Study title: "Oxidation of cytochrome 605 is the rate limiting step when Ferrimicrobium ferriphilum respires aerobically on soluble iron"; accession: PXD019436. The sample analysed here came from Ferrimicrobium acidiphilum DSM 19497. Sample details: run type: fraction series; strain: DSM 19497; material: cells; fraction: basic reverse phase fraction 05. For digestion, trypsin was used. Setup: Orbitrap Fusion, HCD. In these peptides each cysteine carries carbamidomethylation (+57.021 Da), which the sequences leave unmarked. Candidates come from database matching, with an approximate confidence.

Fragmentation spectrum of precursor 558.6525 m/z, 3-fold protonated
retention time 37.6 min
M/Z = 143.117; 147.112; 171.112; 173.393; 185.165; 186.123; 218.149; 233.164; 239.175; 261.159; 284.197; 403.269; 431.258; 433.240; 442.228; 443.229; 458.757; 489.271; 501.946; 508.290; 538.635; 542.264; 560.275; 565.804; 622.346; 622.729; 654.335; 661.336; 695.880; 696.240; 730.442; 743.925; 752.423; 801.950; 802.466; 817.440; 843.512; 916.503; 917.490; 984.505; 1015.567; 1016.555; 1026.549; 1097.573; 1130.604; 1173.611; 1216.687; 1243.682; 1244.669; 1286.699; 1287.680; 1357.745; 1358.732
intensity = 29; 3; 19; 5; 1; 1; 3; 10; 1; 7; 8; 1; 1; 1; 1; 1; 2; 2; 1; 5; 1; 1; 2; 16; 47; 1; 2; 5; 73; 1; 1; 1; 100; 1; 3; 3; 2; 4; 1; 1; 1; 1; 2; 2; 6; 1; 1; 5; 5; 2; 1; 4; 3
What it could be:
#1 AVLFLDVVRPMSGAAK: 0.99
Elemental formula: C76H128N20O20S; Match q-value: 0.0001; From protein: Aspartyl/asparaginyl beta-hydroxylase (FEAC_21390, A0A0D8FS92); Neutral mass: 1672.936 Da; Residues whose order the peaks leave open: P10-M11, S12-A14
Fragment annotation: 147.112 = y1, 218.149 = y2, 433.240 = y5, 661.336 = y7, 817.440 = y8, 916.503 = y9, 458.757 = y9^2, 1015.567 = y10, 508.290 = y10^2, 1130.604 = y11, 565.804 = y11^2, 1243.682 = y12, 622.346 = y12^2, 695.880 = y13^2, 752.423 = y14^2, 501.946 = y14^3, 801.950 = y15^2, 171.112 = b2, 284.197 = b3, 431.258 = b4, 143.117 = a2, 403.269 = a4, 233.164 = internal LF-28, 261.159 = internal LF, 489.271 = internal LFLD